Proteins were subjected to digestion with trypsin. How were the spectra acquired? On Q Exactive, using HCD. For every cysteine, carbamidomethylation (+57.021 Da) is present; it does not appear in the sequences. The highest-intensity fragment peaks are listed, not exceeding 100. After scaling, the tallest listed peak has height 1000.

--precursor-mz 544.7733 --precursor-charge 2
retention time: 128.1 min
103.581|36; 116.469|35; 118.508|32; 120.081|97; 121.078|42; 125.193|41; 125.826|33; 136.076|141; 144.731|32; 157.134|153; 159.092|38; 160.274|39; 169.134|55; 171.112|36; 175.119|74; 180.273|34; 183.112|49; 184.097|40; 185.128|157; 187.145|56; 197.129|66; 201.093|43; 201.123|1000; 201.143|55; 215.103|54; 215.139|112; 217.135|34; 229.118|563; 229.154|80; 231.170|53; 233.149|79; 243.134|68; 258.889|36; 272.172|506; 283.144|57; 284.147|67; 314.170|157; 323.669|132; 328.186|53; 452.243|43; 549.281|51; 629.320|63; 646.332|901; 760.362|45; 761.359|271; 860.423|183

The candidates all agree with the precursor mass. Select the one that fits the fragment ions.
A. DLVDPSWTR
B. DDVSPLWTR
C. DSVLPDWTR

A, i.e. DLVDPSWTR.

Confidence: secure, 99%
Ions assigned: y1 = 175.119 | y4 = 549.281 | y5 = 646.332 | y5++ = 323.669 | y6 = 761.359 | y7 = 860.423 | b2 = 229.118 | b3 = 328.186 | a2 = 201.123 | internal-VD = 215.103 | immonium W = 159.092